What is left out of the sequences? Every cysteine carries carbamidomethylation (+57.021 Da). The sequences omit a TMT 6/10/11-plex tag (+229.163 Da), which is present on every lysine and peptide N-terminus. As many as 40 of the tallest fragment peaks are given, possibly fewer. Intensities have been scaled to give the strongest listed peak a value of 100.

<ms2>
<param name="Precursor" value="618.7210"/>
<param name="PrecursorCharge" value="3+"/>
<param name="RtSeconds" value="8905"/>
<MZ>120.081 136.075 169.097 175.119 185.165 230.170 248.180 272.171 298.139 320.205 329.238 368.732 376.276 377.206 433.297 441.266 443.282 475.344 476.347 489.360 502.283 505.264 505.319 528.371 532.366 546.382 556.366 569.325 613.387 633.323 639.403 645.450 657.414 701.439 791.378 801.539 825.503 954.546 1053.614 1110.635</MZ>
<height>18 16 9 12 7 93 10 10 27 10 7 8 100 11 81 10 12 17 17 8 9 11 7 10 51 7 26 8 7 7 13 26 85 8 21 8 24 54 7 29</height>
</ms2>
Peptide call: VNITPAEVGVLVGK - confident, 99%
Backbone bonds with an ion: 12 of 13; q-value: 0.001
What each peak is: internal PA 169.097, tag ion 230.170, internal PAE 298.139, b(1) 329.238, y(1) 376.276, y(2) 433.297, b(2) 443.282, a(3) 528.371, y(3) 532.366, b(3) 556.366, b(4)-H2O 639.403, y(4) 645.450, b(4) 657.414, y(6) 801.539, b(6) 825.503, b(7) 954.546, b(8) 1053.614, b(9) 1110.635

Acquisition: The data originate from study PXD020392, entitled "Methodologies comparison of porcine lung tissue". Sample species: Sus scrofa domesticus. Sample details: material: lung tissue; tmt mix: control and hydrogen sulfide inhalation lung samples; fraction: fraction 4. The proteins underwent trypsin digestion. Setup: Orbitrap Fusion Lumos, HCD.